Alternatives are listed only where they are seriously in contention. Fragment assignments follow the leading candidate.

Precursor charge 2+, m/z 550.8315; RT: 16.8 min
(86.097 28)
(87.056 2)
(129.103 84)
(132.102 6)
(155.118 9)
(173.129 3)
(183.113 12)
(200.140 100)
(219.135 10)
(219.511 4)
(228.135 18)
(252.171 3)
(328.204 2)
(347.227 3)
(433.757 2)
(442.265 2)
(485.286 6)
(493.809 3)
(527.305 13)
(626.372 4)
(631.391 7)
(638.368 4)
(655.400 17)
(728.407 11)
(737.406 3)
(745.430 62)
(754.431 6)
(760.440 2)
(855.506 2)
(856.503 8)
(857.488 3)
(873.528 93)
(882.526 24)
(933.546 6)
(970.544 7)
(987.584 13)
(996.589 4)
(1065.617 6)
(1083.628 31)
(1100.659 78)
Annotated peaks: y1 132.10, y2 219.14, y3 347.23, y5 631.39, y6 745.43, y7 873.53, y8++ 493.81, b2 228.14, b5 626.37, b6 754.43, b7 882.53, b8++ 485.29, y6-NH3 728.41, y7-H2O 855.51, y7-NH3 856.50, b6-NH3 737.41, a1 87.06, a2 200.14, prec 1100.66, internal KNRQ 527.31, imm L/I 86.10
Proposed peptide: NLKNRQKSL (confidence 99%)
Modified residues: none | Elemental formula: C46H85N17O14 | Theoretical neutral mass: 1099.6462 Da | Precursor error: +2.0 ppm | Backbone bonds with an ion: 8 of 8 | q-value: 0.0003 | Stretches of unproven order: none

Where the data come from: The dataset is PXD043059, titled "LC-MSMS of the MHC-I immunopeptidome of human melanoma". This one is from Homo sapiens. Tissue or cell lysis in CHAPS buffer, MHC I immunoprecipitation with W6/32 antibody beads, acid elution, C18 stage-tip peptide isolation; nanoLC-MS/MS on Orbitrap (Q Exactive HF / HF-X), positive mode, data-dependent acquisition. Recorded for this sample: extract: MHC class I immunoprecipitated peptides. The peptides went into the measurement without being digested by a protease.